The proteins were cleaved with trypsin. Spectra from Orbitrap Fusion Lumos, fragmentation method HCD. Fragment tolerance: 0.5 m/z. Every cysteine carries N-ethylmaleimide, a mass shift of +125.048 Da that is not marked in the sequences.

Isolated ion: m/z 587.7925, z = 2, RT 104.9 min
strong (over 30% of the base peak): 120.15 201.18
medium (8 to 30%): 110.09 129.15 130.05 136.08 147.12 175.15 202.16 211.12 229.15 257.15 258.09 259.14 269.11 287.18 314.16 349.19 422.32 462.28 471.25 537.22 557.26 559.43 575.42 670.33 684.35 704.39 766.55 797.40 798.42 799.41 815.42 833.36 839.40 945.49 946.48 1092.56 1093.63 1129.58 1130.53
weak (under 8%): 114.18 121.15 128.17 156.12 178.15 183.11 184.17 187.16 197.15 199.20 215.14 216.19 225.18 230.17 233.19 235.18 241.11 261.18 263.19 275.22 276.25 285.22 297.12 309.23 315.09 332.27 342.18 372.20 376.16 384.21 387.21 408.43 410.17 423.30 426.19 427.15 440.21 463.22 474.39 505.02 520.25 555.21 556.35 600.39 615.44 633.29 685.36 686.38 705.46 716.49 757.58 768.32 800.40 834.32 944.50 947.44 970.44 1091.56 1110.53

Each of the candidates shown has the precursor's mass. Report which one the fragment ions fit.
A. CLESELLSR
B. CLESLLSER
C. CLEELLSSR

The answer is C, CLEELLSSR.

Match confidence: near certain, 99%
Peak annotations: 201.18 is a(1); 704.39 is y(6); 462.28 is y(4); 833.36 is y(7); 349.19 is y(3); 946.48 is y(8); 175.15 is y(1); 815.42 is y(7)-18; 314.16 is a(2); 471.25 is b(3); 575.42 is y(5); 798.42 is a(6); 342.18 is b(2); 947.44 is y(8) isotope; 705.46 is y(6) isotope; 686.38 is y(6)-18; 463.22 is y(4) isotope; 834.32 is y(7) isotope